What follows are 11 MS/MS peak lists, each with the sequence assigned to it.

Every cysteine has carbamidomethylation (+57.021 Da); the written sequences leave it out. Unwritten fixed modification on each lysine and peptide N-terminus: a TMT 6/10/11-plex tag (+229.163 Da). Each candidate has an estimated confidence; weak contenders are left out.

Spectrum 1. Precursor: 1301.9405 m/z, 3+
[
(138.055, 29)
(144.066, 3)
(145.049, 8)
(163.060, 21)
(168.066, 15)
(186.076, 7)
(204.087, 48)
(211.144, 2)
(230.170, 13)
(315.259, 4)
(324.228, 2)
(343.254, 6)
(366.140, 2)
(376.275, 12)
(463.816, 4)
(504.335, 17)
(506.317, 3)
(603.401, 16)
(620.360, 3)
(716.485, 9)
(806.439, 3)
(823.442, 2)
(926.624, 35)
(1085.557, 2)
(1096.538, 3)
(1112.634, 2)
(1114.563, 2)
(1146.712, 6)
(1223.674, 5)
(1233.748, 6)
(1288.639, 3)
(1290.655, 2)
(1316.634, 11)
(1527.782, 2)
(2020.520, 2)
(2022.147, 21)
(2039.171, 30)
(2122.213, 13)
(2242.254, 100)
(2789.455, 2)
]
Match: IYN[Glycan:HexNAc2Hex9]WSGYPLLVQK
Est. probability: 90%
Could also be: n/a
Precursor mass error: -0.1 ppm | Organism: Homo sapiens | Residues the ladder does not order: G6-Y7, P8-L9
Fragment matches: 376.275 -> y1 | 504.335 -> y2 | 603.401 -> y3 | 716.485 -> y4 | 926.624 -> y6 | 463.816 -> y6^2 | 1146.712 -> y8 | 1233.748 -> y9 | 343.254 -> b1 | 506.317 -> b2 | 620.360 -> b3 | 806.439 -> b4 | 1096.538 -> b7-NH3 | 315.259 -> a1 | 138.055 -> ox HexNAc fragment | 144.066 -> ox HexNAc fragment | 168.066 -> ox HexNAc-2H2O | 186.076 -> ox HexNAc-H2O | 204.087 -> ox HexNAc | 366.140 -> ox HexHexNAc | 2039.171 -> Y0 | 2242.254 -> Y1 | 211.144 -> internal PL | 324.228 -> internal PLL | 230.170 -> intact tag

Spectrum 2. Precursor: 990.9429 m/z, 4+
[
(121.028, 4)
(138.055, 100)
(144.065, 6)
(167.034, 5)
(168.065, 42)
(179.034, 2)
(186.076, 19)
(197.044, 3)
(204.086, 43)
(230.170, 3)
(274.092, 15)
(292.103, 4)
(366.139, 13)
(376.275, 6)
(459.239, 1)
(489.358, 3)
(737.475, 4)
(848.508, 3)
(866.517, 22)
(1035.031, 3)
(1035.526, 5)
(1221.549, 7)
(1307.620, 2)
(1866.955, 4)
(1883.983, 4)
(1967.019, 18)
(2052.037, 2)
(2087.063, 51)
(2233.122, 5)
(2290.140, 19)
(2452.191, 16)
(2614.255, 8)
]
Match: NDRNSSDETFLK carrying about 2077 Da of N-glycan of unsettled composition
Est. probability: 90%
Could also be: n/a
Fragment matches: 376.275 -> y1 | 489.358 -> y2 | 737.475 -> y4 | 866.517 -> y5 | 459.239 -> b2 | 848.508 -> y5-H2O | 138.055 -> ox HexNAc fragment | 144.065 -> ox HexNAc fragment | 168.065 -> ox HexNAc-2H2O | 186.076 -> ox HexNAc-H2O | 204.086 -> ox HexNAc | 366.139 -> ox HexHexNAc | 1307.620 -> Y4^2 | 1883.983 -> Y0 | 2087.063 -> Y1 | 2233.122 -> Y1+Fuc | 2290.140 -> Y2 | 2452.191 -> Y3 | 2614.255 -> Y4 | 230.170 -> intact tag

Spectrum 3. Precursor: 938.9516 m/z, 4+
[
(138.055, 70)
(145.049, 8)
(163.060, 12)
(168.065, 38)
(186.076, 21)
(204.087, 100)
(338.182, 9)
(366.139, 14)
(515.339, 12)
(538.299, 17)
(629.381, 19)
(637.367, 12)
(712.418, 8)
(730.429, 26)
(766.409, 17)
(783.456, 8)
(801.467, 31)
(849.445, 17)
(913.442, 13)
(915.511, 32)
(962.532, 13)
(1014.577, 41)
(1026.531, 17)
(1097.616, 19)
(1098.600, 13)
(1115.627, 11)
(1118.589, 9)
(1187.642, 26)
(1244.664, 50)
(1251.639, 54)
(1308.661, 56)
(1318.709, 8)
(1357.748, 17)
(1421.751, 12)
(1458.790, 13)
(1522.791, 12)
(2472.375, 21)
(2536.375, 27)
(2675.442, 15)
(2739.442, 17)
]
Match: VSVNTAN[Glycan:HexNAc2Hex5]VTLGPQLM[Oxidation]EVTVYR
Est. probability: 90%
Could also be: n/a
Precursor mass error: -0.7 ppm | Organism: Homo sapiens | Residues the ladder does not order: V1-V3, P12-Q13, T18-V19, Y20-R21
Fragment matches: 338.182 -> y2 | 538.299 -> y4 | 637.367 -> y5 | 766.409 -> y6 | 913.442 -> y7 | 1026.531 -> y8 | 1251.639 -> y10 | 1308.661 -> y11 | 1421.751 -> y12 | 1522.791 -> y13 | 515.339 -> b3 | 629.381 -> b4 | 730.429 -> b5 | 801.467 -> b6 | 915.511 -> b7 | 1014.577 -> b8 | 1115.627 -> b9 | 849.445 -> y7-CH4SO | 962.532 -> y8-CH4SO | 1187.642 -> y10-CH4SO | 1244.664 -> y11-CH4SO | 1357.748 -> y12-CH4SO | 1458.790 -> y13-CH4SO | 712.418 -> b5-H2O | 783.456 -> b6-H2O | 1097.616 -> b9-H2O | 1098.600 -> b9-NH3 | 138.055 -> ox HexNAc fragment | 168.065 -> ox HexNAc-2H2O | 186.076 -> ox HexNAc-H2O | 204.087 -> ox HexNAc | 366.139 -> ox HexHexNAc | 2536.375 -> Y0 | 2739.442 -> Y1

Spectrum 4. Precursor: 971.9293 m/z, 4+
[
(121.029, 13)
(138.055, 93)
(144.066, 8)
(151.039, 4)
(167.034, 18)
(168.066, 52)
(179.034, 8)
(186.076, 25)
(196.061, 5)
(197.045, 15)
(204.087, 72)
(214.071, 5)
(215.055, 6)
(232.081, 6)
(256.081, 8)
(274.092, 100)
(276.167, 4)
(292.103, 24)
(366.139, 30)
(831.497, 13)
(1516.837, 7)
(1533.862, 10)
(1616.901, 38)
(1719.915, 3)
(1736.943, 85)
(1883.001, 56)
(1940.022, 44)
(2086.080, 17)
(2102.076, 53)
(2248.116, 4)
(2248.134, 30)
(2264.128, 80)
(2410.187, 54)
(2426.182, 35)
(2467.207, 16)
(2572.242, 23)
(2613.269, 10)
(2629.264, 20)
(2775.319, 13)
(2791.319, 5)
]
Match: KEDALN[Glycan:HexNAc4Hex5Fuc1NeuAc2]ETR
Est. probability: 90%
Could also be: n/a
Precursor mass error: +0.3 ppm | Organism: Homo sapiens | Residues the ladder does not order: K1-D3, A4-E7, T8-R9
Fragment matches: 276.167 -> y2 | 831.497 -> b3 | 138.055 -> ox HexNAc fragment | 144.066 -> ox HexNAc fragment | 168.066 -> ox HexNAc-2H2O | 186.076 -> ox HexNAc-H2O | 204.087 -> ox HexNAc | 274.092 -> ox NeuAc-H2O | 292.103 -> ox NeuAc | 366.139 -> ox HexHexNAc | 1533.862 -> Y0 | 1736.943 -> Y1 | 1883.001 -> Y1+Fuc | 1940.022 -> Y2 | 2086.080 -> Y2+Fuc | 2102.076 -> Y3 | 2264.128 -> Y4 | 2426.182 -> Y5

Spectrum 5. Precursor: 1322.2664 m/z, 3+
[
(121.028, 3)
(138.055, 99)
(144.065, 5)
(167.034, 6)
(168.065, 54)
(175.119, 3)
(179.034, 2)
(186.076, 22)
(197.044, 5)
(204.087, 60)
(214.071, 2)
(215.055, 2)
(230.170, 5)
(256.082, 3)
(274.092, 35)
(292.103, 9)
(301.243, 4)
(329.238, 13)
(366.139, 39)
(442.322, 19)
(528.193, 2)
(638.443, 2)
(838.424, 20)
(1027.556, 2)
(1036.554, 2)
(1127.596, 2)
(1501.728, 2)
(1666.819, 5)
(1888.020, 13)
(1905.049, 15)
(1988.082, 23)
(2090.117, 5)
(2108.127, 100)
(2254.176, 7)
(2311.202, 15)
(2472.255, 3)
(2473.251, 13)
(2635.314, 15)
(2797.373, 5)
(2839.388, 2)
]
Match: VLPVN[Glycan:HexNAc4Hex5Fuc1NeuAc1]VTDYCQLVR
Est. probability: 90%
Could also be: n/a
Precursor mass error: +0.8 ppm | Organism: Homo sapiens | Residues the ladder does not order: P3-V4, N5-D8, Y9-V13
Fragment matches: 175.119 -> y1 | 838.424 -> y6 | 329.238 -> b1 | 442.322 -> b2 | 638.443 -> b4 | 301.243 -> a1 | 138.055 -> ox HexNAc fragment | 144.065 -> ox HexNAc fragment | 168.065 -> ox HexNAc-2H2O | 186.076 -> ox HexNAc-H2O | 204.087 -> ox HexNAc | 274.092 -> ox NeuAc-H2O | 292.103 -> ox NeuAc | 366.139 -> ox HexHexNAc | 528.193 -> ox Hex2HexNAc | 1127.596 -> Y1+Fuc^2 | 1905.049 -> Y0 | 2108.127 -> Y1 | 2254.176 -> Y1+Fuc | 2311.202 -> Y2 | 2473.251 -> Y3 | 2635.314 -> Y4 | 2797.373 -> Y5 | 230.170 -> intact tag

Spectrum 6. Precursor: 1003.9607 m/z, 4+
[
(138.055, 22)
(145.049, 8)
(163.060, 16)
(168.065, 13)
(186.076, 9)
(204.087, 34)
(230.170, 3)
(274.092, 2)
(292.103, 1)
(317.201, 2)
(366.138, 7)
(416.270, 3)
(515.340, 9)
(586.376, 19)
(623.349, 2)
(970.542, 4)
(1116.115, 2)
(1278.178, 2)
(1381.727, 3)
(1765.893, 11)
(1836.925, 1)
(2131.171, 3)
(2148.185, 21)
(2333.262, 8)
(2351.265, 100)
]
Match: SVVAPATDGGLNLTSTFLR with an N-glycan of about 1865 Da, composition not settled
Est. probability: 90%
Could also be: n/a
Fragment matches: 623.349 -> y5 | 317.201 -> b1 | 416.270 -> b2 | 515.340 -> b3 | 586.376 -> b4 | 970.542 -> b8 | 138.055 -> ox HexNAc fragment | 168.065 -> ox HexNAc-2H2O | 186.076 -> ox HexNAc-H2O | 204.087 -> ox HexNAc | 366.138 -> ox HexHexNAc | 2148.185 -> Y0 | 2351.265 -> Y1 | 230.170 -> intact tag

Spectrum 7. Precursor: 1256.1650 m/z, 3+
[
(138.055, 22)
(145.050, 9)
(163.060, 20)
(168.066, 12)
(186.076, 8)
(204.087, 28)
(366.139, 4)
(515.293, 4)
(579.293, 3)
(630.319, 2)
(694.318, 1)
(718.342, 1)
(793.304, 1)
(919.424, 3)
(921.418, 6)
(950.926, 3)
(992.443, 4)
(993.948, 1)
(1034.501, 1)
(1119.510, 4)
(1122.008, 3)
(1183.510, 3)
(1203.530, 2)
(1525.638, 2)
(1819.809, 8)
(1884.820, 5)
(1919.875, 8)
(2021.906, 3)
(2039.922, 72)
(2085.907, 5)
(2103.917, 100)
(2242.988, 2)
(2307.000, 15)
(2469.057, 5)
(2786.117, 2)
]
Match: N[Glycan:HexNAc2Hex9]VCDICTDDLM[Oxidation]GSR with an M+1 precursor
Est. probability: 90%
Could also be: n/a
Organism: Homo sapiens | Residues the ladder does not order: N1-D4, I5-D8, L10-R14
Fragment matches: 579.293 -> y5 | 694.318 -> y6 | 1183.510 -> y10 | 718.342 -> b4 | 515.293 -> y5-CH4SO | 630.319 -> y6-CH4SO | 1119.510 -> y10-CH4SO | 138.055 -> ox HexNAc fragment | 168.066 -> ox HexNAc-2H2O | 186.076 -> ox HexNAc-H2O | 204.087 -> ox HexNAc | 366.139 -> ox HexHexNAc | 950.926 -> Y0^2 | 2103.917 -> Y1 | 2307.000 -> Y2 | 2469.057 -> Y3

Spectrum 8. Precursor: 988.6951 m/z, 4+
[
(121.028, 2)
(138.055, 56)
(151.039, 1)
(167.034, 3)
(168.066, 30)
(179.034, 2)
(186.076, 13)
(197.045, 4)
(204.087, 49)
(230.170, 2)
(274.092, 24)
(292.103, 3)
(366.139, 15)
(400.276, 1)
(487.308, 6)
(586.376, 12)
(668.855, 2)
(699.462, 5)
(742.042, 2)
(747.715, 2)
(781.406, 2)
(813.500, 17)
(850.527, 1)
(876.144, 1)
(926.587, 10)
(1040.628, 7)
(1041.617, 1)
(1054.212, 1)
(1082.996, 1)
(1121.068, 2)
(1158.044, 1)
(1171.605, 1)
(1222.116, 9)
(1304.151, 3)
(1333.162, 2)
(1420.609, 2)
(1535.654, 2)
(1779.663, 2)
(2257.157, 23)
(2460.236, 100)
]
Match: VASVININPNTTHSTGSCR carrying about 1695 Da of N-glycan of unsettled composition
Est. probability: 90%
Could also be: n/a
Fragment matches: 400.276 -> b2 | 487.308 -> b3 | 586.376 -> b4 | 699.462 -> b5 | 813.500 -> b6 | 926.587 -> b7 | 1040.628 -> b8 | 138.055 -> ox HexNAc fragment | 168.066 -> ox HexNAc-2H2O | 186.076 -> ox HexNAc-H2O | 204.087 -> ox HexNAc | 274.092 -> ox NeuAc-H2O | 292.103 -> ox NeuAc | 366.139 -> ox HexHexNAc | 2257.157 -> Y0 | 2460.236 -> Y1 | 230.170 -> intact tag

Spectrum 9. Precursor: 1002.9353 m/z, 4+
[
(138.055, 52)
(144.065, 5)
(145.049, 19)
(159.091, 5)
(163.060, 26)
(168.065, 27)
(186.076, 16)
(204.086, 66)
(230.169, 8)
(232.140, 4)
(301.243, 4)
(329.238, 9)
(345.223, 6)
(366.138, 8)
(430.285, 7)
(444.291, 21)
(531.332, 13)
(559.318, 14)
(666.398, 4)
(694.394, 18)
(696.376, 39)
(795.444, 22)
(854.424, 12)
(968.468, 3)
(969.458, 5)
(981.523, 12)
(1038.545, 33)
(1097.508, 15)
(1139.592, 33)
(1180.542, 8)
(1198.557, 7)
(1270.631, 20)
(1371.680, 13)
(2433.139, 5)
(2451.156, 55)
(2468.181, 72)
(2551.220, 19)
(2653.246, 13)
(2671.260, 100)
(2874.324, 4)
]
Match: VTTYCN[Glycan:HexNAc2Hex7]ETMTGWVHDVLGR
Est. probability: 90%
Could also be: n/a
Precursor mass error: +0.2 ppm | Organism: Homo sapiens | Residues the ladder does not order: G18-R19
Fragment matches: 232.140 -> y2 | 345.223 -> y3 | 444.291 -> y4 | 559.318 -> y5 | 696.376 -> y6 | 795.444 -> y7 | 981.523 -> y8 | 1038.545 -> y9 | 1139.592 -> y10 | 1270.631 -> y11 | 1371.680 -> y12 | 329.238 -> b1 | 430.285 -> b2 | 531.332 -> b3 | 694.394 -> b4 | 854.424 -> b5 | 968.468 -> b6 | 1097.508 -> b7 | 1198.557 -> b8 | 1180.542 -> b8-H2O | 301.243 -> a1 | 666.398 -> a4 | 138.055 -> ox HexNAc fragment | 144.065 -> ox HexNAc fragment | 168.065 -> ox HexNAc-2H2O | 186.076 -> ox HexNAc-H2O | 204.086 -> ox HexNAc | 366.138 -> ox HexHexNAc | 2468.181 -> Y0 | 2671.260 -> Y1 | 2874.324 -> Y2 | 159.091 -> Imm-W | 230.169 -> intact tag

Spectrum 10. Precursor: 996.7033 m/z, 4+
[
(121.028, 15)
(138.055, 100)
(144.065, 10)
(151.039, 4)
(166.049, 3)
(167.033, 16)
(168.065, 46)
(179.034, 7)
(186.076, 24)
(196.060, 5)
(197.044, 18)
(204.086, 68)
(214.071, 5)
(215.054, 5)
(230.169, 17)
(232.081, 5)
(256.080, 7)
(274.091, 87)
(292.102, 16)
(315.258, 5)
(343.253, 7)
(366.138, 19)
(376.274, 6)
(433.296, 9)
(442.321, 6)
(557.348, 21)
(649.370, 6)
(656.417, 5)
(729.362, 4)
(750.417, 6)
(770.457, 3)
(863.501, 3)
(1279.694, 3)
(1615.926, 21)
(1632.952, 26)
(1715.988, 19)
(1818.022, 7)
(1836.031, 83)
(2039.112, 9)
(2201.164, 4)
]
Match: IVDVNLTSEGK, glycosylated (about 2351 Da of glycan, composition uncertain)
Est. probability: 90%
Could also be: n/a
Fragment matches: 376.274 -> y1 | 433.296 -> y2 | 649.370 -> y4 | 750.417 -> y5 | 863.501 -> y6 | 343.253 -> b1 | 442.321 -> b2 | 557.348 -> b3 | 656.417 -> b4 | 770.457 -> b5 | 315.258 -> a1 | 138.055 -> ox HexNAc fragment | 144.065 -> ox HexNAc fragment | 168.065 -> ox HexNAc-2H2O | 186.076 -> ox HexNAc-H2O | 204.086 -> ox HexNAc | 274.091 -> ox NeuAc-H2O | 292.102 -> ox NeuAc | 366.138 -> ox HexHexNAc | 1632.952 -> Y0 | 1836.031 -> Y1 | 2039.112 -> Y2 | 2201.164 -> Y3 | 230.169 -> intact tag

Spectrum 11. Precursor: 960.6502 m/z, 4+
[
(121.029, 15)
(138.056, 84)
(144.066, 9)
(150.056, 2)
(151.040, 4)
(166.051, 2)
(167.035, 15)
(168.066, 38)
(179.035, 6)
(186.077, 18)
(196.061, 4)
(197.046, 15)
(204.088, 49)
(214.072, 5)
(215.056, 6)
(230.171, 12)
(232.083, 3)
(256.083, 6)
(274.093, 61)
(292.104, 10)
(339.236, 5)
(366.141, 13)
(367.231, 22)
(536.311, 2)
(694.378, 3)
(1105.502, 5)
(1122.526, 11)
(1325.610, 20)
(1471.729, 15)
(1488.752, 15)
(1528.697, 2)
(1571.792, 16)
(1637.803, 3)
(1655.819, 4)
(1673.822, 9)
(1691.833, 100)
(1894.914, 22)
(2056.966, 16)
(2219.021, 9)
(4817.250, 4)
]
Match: HPCGN[Glycan:HexNAc4Hex5Fuc1NeuAc2]GTCK
Est. probability: 90%
Could also be: n/a
Precursor mass error: +0.9 ppm | Organism: Homo sapiens | Residues the ladder does not order: P2-N5, G6-T7, C8-K9
Fragment matches: 536.311 -> y2 | 694.378 -> y4 | 1122.526 -> y8 | 367.231 -> b1 | 1105.502 -> y8-NH3 | 339.236 -> a1 | 138.056 -> ox HexNAc fragment | 144.066 -> ox HexNAc fragment | 168.066 -> ox HexNAc-2H2O | 186.077 -> ox HexNAc-H2O | 204.088 -> ox HexNAc | 274.093 -> ox NeuAc-H2O | 292.104 -> ox NeuAc | 366.141 -> ox HexHexNAc | 1488.752 -> Y0 | 1691.833 -> Y1 | 1894.914 -> Y2 | 2056.966 -> Y3 | 2219.021 -> Y4 | 230.171 -> intact tag

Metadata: The sample under study is from Homo sapiens. The proteins underwent trypsin digestion. Analysis was carried out on Q Exactive. Note that fragments of known charge are reported as if singly charged.